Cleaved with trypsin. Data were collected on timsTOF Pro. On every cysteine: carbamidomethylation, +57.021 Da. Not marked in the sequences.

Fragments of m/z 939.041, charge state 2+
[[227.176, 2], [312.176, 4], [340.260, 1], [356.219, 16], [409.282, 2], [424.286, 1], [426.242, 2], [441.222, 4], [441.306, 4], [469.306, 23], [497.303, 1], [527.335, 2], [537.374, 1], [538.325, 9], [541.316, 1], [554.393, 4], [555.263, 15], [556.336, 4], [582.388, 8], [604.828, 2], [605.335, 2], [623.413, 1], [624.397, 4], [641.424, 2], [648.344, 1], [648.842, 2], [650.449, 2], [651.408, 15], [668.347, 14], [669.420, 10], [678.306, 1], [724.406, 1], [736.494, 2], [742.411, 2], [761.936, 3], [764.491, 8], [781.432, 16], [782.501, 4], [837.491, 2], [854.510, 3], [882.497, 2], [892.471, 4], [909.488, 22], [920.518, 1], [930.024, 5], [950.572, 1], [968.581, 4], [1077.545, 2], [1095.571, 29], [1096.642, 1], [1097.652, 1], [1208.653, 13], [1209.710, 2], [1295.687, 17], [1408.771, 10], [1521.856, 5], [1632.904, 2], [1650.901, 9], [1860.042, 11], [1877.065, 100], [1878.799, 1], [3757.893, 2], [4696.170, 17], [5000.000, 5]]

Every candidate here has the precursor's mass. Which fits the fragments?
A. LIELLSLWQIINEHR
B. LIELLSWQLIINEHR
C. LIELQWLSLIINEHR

Which one? A, LIELLSLWQIINEHR. The number of matched b and y ions is 24 for A, 20 for B and 14 for C.

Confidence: 99%
Identified fragments: b2 at 227.176 | y2 at 312.176 | b3 at 356.219 | y3 at 441.222 | a4 at 441.306 | b4 at 469.306 | int LWQI at 541.316 | a5 at 554.393 | y4 at 555.263 | b5 at 582.388 | y9++ at 604.828 | y9++ M+1 at 605.335 | a6 at 641.424 | y10++ at 648.344 | y10++ M+1 at 648.842 | b6-H2O at 651.408 | y5 at 668.347 | b6 at 669.420 | b7-H2O at 764.491 | y6 at 781.432 | b7 at 782.501 | y14++ at 882.497 | y7-NH3 at 892.471 | y7 at 909.488 | precursor-H2O++ at 930.024 | b8-H2O at 950.572 | b8 at 968.581 | y8 at 1095.571 | b9 at 1096.642 | b9 M+1 at 1097.652 | y9 at 1208.653 | b10 at 1209.710 | y10 at 1295.687 | y11 at 1408.771 | y12 at 1521.856 | y13-H2O at 1632.904 | y13 at 1650.901 | precursor at 1877.065